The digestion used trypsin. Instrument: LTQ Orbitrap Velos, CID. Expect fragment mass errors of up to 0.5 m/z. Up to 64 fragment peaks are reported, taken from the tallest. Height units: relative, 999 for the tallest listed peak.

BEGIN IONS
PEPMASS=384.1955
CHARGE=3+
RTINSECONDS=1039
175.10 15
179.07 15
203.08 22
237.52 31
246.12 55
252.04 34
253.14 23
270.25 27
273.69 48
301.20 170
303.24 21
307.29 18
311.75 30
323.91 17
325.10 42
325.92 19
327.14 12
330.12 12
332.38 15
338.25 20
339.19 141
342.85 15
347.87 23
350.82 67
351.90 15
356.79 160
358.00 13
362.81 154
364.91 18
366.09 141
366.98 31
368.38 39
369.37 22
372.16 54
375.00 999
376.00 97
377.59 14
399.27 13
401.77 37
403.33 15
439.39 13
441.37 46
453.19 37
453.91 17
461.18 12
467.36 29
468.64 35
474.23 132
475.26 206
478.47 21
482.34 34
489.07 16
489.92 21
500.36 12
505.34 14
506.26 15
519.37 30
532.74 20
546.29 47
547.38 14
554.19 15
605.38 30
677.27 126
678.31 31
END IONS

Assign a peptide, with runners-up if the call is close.
LREM[+15.9949]MVEAR 99%

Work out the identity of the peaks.
375.00	y3
339.19	b5^2
474.23	y4
677.27	b5
376.00	y3 M+1
246.12	y2
273.69	b4^2
546.29	b4
453.19	b7^2
678.31	b5 M+1
519.37	y8^2
605.38	y5
270.25	b2
303.24	y5^2
547.38	b4 M+1

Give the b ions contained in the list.
b2, b4, b5 and b7.

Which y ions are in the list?
y2, y3, y4, y5 and y8.

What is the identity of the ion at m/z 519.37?
At m/z 519.37 the ion is y8^2, which denotes the last 8 residues (REMMVEAR), charge 2+.

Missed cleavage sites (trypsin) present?
Count: 1. Location: after R2.